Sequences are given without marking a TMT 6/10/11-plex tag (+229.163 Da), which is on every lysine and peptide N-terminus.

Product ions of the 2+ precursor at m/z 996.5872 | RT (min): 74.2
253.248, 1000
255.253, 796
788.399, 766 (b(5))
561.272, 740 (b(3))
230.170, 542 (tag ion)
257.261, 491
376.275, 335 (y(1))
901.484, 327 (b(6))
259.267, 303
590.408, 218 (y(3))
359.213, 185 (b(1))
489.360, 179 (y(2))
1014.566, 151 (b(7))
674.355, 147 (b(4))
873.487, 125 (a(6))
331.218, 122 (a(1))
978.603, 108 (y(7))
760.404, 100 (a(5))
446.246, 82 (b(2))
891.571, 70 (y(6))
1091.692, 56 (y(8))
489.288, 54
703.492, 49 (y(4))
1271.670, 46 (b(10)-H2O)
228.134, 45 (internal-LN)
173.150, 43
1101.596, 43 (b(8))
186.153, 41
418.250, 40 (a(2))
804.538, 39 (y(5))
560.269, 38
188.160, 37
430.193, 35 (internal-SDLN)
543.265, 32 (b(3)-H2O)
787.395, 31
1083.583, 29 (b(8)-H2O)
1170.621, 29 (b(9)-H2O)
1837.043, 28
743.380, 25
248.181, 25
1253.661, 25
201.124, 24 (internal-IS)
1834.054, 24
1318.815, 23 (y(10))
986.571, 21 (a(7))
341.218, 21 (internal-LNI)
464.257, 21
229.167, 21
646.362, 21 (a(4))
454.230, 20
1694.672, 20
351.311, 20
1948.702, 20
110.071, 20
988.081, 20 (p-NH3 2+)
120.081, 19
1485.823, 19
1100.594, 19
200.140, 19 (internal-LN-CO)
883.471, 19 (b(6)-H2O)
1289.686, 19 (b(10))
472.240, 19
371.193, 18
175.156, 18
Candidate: ESDLNIISSTITLK
Probability: 0.99
Molecular formula: C82[13C]8H156N18[15N]2O29; Residues whose order the peaks leave open: none

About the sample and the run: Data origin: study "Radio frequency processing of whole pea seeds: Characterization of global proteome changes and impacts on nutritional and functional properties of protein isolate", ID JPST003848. Source organism: Lathyrus oleraceus subsp. oleraceus. Sample details: material: seed protein isolate. Proteolysis was carried out with trypsin. Acquisition was done on Q Exactive.